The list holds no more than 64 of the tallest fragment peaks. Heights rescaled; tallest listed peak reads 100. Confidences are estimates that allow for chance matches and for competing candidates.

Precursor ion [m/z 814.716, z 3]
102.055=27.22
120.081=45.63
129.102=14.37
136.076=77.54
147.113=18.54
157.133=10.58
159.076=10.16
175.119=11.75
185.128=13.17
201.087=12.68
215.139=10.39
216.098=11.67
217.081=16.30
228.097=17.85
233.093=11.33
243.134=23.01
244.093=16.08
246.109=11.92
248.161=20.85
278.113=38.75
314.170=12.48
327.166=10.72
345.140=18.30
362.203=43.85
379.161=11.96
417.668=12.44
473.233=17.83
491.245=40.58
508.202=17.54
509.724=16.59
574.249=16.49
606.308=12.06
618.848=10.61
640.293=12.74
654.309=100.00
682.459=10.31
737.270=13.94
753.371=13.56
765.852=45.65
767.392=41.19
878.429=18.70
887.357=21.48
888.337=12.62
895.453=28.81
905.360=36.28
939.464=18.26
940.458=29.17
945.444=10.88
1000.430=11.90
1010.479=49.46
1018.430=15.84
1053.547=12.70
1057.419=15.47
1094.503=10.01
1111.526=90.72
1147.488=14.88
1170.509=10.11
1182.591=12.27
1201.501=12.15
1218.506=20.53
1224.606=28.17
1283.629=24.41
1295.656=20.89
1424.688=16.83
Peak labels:
  147.113 y1 +K
  248.161 y2 +T
  362.203 y3 +N
  491.245 y4 +E
  654.309 y5 +Y
  767.392 y6 +I
  895.453 y7 +Q
  1010.479 y8 +D
  1111.526 y9 +T
  1224.606 y10 +L
  1295.656 y11 +A
  1424.688 y12 +E
  278.113 b2 +YN
  379.161 b3 +T
  508.202 b4 +E
  737.270 b7 +N[Deamidated]GG
  905.360 b9 +PA
  1147.488 b11 +LE
  129.102 y1-H2O
  473.233 y4-H2O
  878.429 y7-NH3
  1094.503 y9-NH3
  887.357 b9-H2O
  888.337 b9-NH3
  1000.430 b10-H2O
  1201.501 b12-NH3
  157.133 int(AL-CO)
  185.128 int(AL)
  201.087 int(EA)
  215.139 int(LT)
  216.098 int(NT)
  217.081 int(TD)
  243.134 int(LE)
  244.093 int(DQ)
  314.170 int(ALE)
  345.140 int(NTE)
  102.055 immonium E
  136.076 immonium Y
Suggested sequence: YNTEN[Deamidated]GGPALEALTDQIYENTK, 0.95
Modifications: deamidation on N5
Theoretical neutral mass: 2441.1234 Da
Matched intensity: 70%
Precursor neutral mass: 2441.126 Da
Stretches of unproven order: Y1-N2, N5-G7, P8-A9

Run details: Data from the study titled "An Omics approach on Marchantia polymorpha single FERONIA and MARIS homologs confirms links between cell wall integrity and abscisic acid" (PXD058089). The analysed material came from Marchantia polymorpha. Sample details: run type: fraction series; material: thallus with rhizoids; pooled conditions: Tak-1, Tak-2, Mpfer-1, Mpmri-1; extract: strong cation exchange fractionation; fraction: SCX fraction 5. The proteins had been digested by trypsin. Spectra were recorded on Q Exactive Plus using HCD fragmentation.